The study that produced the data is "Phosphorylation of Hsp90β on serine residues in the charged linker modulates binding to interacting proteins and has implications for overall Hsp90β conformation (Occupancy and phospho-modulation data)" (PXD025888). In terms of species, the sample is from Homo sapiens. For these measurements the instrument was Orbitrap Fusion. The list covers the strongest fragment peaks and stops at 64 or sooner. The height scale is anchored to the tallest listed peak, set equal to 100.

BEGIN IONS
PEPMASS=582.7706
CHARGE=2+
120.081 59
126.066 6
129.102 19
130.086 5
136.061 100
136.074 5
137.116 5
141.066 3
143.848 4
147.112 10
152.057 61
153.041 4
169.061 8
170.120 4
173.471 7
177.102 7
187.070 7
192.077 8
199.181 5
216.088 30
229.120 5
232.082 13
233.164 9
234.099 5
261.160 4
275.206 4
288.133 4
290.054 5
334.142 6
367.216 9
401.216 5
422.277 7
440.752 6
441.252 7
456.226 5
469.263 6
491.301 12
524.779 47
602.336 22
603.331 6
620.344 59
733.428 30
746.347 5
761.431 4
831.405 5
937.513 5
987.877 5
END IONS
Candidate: EGFLES(+79.97)FKK 99%
Mods: phosphorylation on S6
Precursor mass error: +0.2 ppm
Matched intensity: 39%
Protein match: Mitochondrial inner membrane protein OXA1L (OXA1L, Q15070)
Organism: Homo sapiens
Ion assignments: 147.112 y1; 275.206 y2; 422.277 y3; 831.405 y6; 187.070 b2; 334.142 b3; 129.102 y1-18; 130.086 y1-17; 491.301 y4-98; 620.344 y5-98; 733.428 y6-98; 367.216 y6-98(2+); 440.752 y7-98(2+); 937.513 y8-98; 469.263 y8-98(2+); 169.061 b2-18; 120.081 F immonium